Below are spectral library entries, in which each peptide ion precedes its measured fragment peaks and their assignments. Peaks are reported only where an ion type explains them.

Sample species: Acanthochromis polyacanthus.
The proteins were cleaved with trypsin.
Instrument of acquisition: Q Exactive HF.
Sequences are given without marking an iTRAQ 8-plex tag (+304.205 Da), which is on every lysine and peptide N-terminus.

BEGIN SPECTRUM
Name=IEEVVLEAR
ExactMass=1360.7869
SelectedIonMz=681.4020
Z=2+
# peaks
175.119   100% (y1); 246.156   45% (y2); 418.294   43% (b1); 944.511   31% (y8); 305.210   27% (cleaved tag)
775.449   23% (b4); 547.339   15% (b2); 158.093   14% (y1-NH3); 112.087   12% (imm R-NH3); 390.301   11% (a1)
676.383   10% (b3)
END SPECTRUM
Confidence: 99%

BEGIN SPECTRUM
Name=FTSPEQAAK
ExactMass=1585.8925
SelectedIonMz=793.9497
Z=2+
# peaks
451.317   100% (y1); 452.288   70% (b1); 305.210   57% (cleaved tag); 522.353   43% (y2); 947.545   39% (y6)
1135.632   37% (y8); 640.359   34% (b3); 535.313   32% (b2-H2O); 1136.606   29% (b8); 424.284   28% (a1)
553.328   22% (b2); 622.347   20% (b3-H2O); 1034.585   20% (y7); 1065.549   18% (b7); 593.395   17% (y3)
END SPECTRUM
Confidence: 99%

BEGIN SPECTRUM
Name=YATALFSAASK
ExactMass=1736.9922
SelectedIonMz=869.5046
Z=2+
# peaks
468.273   100% (b1); 451.316   59% (y1); 711.395   54% (b4); 824.479   50% (b5); 539.310   44% (b2)
305.210   41% (cleaved tag); 538.349   35% (y2); 440.278   29% (a1); 767.457   28% (y5); 640.358   27% (b3)
971.548   26% (b6); 609.388   24% (y3); 914.519   24% (y6); 1270.729   20% (y10); 1200.671   16% (b9)
693.380   16% (b4-H2O); 1027.592   15% (y7); 680.433   15% (y4); 1199.699   15% (y9); 1098.655   14% (y8)
622.349   13% (b3-H2O); 1111.595   13% (b8-H2O)
END SPECTRUM
Confidence: 99%

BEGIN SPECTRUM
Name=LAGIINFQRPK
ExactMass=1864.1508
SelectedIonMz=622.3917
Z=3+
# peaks
451.316   100% (y1); 418.295   94% (b1); 305.210   65% (cleaved tag); 546.355   28% (b3); 548.374   28% (y2)
659.438   24% (b4); 101.072   22% (imm Q); 489.334   21% (b2); 390.299   17% (a1)
END SPECTRUM
Confidence: 99%

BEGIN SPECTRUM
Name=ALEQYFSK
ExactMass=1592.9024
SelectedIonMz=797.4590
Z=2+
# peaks
376.247   100% (b1); 451.317   40% (y1); 746.432   37% (b4); 618.374   36% (b3); 305.210   34% (cleaved tag)
489.331   34% (b2); 538.350   24% (y2); 909.496   18% (b5); 685.419   17% (y3); 136.076   16% (imm Y)
348.252   11% (a1); 848.483   10% (y4); 1105.583   10% (y6); 461.342   10% (a2); 1056.563   10% (b6)
1218.669   9% (y7); 1143.609   8% (b7); 881.499   8% (a5)
END SPECTRUM
Confidence: 99%